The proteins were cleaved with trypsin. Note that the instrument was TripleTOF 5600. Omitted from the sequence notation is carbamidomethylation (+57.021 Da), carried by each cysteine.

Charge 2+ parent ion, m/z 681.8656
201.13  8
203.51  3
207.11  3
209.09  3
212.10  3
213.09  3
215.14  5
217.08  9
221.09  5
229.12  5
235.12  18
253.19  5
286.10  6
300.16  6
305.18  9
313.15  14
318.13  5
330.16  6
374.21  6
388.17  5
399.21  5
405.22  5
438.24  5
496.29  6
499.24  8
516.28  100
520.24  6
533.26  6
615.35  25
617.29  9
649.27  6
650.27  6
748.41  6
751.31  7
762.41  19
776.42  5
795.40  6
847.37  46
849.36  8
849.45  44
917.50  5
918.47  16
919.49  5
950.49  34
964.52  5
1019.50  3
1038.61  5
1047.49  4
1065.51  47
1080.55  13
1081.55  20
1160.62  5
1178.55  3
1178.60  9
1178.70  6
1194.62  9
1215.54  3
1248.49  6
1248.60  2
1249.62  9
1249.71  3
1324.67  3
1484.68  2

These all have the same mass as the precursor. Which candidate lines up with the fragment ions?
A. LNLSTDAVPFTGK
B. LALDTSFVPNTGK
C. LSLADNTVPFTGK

LALDTSFVPNTGK, labeled B.

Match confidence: near certain, 99%
Marked peaks: {"212.10": "int. PN", "229.12": "int. LD", "305.18": "y(3)", "330.16": "int. LDT", "499.24": "y(5)-17", "516.28": "y(5)", "533.26": "y(10)^2", "615.35": "y(6)", "762.41": "y(7)", "849.45": "y(8)", "950.49": "y(9)", "1047.49": "y(10)-18", "1065.51": "y(10)", "1178.60": "y(11)", "1249.62": "y(12)"}